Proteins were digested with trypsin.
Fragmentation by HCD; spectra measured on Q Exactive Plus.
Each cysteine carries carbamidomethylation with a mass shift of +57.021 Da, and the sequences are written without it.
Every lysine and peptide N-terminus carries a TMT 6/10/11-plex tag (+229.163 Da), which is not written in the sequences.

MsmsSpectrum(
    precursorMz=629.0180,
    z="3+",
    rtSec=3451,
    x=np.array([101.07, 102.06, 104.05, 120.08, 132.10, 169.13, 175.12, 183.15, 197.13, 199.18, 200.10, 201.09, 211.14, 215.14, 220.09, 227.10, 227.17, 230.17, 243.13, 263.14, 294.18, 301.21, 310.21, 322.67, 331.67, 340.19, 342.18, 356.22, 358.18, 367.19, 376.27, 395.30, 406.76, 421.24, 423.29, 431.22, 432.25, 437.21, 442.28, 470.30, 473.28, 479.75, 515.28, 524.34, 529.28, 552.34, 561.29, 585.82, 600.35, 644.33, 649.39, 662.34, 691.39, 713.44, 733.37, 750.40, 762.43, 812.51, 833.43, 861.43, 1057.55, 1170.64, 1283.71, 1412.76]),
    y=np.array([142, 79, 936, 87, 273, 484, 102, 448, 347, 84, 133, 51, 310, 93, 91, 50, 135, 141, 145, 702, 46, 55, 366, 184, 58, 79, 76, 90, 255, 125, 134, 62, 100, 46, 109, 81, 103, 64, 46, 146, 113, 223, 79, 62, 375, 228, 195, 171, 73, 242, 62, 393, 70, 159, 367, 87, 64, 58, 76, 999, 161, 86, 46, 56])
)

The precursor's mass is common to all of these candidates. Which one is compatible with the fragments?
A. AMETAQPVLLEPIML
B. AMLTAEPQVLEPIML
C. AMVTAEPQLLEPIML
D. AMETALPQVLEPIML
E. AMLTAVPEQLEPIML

A; AMETAQPVLLEPIML.

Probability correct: 0.99
Fragment ions:
101.07 → immonium Q
102.06 → immonium E
104.05 → immonium M
132.10 → y1
169.13 → int PV-CO
183.15 → int PI-CO
197.13 → int PV
199.18 → int LL-CO
200.10 → int AQ
211.14 → int PI
215.14 → int LE-CO
227.10 → int EP
227.17 → int LL
230.17 → whole tag
243.13 → int LE
263.14 → y2
301.21 → b1
310.21 → int PVL
340.19 → int LEP
342.18 → int PIM
356.22 → int LLE
423.29 → int PVLL
432.25 → b2
473.28 → y4
552.34 → int PVLLE
561.29 → b3
644.33 → b4-H2O
649.39 → int PVLLEP
662.34 → b4
733.37 → b5
833.43 → a6
861.43 → b6
1057.55 → b8
1170.64 → b9
1283.71 → b10
1412.76 → b11